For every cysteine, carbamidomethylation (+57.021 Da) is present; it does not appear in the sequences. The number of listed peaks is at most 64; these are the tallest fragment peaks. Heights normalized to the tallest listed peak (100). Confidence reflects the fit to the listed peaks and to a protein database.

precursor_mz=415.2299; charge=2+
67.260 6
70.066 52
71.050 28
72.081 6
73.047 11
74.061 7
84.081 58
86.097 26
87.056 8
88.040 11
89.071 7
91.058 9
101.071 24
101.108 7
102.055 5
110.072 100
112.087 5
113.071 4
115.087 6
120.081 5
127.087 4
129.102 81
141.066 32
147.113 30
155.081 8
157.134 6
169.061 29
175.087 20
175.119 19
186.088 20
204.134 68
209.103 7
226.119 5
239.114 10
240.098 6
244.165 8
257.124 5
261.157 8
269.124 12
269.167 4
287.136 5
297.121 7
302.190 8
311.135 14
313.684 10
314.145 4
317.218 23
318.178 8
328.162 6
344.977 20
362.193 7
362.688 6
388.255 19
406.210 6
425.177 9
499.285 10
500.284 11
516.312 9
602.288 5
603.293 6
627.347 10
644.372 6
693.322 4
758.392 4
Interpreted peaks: {"147.11": "y1 +K", "204.13": "y2 +G", "317.22": "y3 +L", "388.26": "y4 +A", "516.31": "y5 +Q", "644.37": "y6 +Q", "186.09": "b2 +AN", "314.15": "b3 +Q", "129.10": "y1-H2O", "499.29": "y5-NH3", "627.35": "y6-NH3", "169.06": "b2-NH3", "297.12": "b3-NH3", "425.18": "b4-NH3", "328.16": "internal QQA", "84.08": "immonium K-NH3", "86.10": "immonium L/I", "87.06": "immonium N", "101.07": "immonium Q", "101.11": "immonium K"}
Proposed sequence: ANQQALGK (prob. 99%)
PTMs: none
Theoretical neutral mass: 828.4454 Da
Precursor mass error: -0.1 ppm
Matched intensity: 46%
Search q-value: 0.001
Protein: Laminin subunit beta 2 (LAMB2, A0A8I3Q3S5)
Position in protein: 1505-1512
Neutral mass: 828.445 Da
Order not fixed by the main ion series: A1-N2

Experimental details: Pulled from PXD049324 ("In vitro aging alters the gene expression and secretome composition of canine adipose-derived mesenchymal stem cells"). Sample species: Canis lupus familiaris. 48 h serum-free DMEM conditioned medium; TCA/deoxycholate precipitation, DTT/IAA, trypsin digestion; EASY-nLC 1200 C18 2 h gradient; Q Exactive Plus DDA top-12. Digestion enzyme: trypsin. Measured on Q Exactive Plus.